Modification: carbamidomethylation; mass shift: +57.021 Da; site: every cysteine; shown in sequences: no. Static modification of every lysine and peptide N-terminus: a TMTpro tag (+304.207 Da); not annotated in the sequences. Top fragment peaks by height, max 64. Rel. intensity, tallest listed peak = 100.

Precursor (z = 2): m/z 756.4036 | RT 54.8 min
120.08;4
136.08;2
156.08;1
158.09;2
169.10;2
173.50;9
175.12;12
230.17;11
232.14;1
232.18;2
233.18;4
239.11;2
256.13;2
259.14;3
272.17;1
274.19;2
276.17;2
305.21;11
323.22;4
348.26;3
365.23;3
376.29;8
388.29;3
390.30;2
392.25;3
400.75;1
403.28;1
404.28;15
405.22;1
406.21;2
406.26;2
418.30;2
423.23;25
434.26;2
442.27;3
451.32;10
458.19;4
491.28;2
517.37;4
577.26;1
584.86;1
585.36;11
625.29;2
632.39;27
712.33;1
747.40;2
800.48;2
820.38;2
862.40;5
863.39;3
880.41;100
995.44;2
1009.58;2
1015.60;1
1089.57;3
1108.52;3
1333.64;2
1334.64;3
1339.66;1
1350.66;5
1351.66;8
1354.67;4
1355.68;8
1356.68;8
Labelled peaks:
175.12	y1
276.17	y2
423.23	y3
625.29	y5
712.33	y6
880.41	y8
995.44	y9
1108.52	y10
404.28	b1
517.37	b2
632.39	b3
800.48	b5
1089.57	b8
158.09	y1-NH3
259.14	y2-NH3
405.22	y3-H2O
406.21	y3-NH3
862.40	y8-H2O
863.39	y8-NH3
376.29	a1
747.40	p-H2O++
169.10	PA internal
256.13	PAS internal
458.19	PASSD internal
120.08	immonium F
305.21	cleaved tag
Likeliest peptide: VLDPASSDFTR (0.99)
Theoretical neutral mass: 1510.7952 Da; Precursor error: -1.7 ppm; Explained intensity: 65%; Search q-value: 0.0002; Order taken from the database: P4-A5, S7-D8

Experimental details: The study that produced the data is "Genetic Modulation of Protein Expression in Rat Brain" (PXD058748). organism=Rattus norvegicus. Recorded for this sample: material: whole brain. Peptides were produced with trypsin as the protease. Instrument: Orbitrap Fusion; fragmentation: HCD.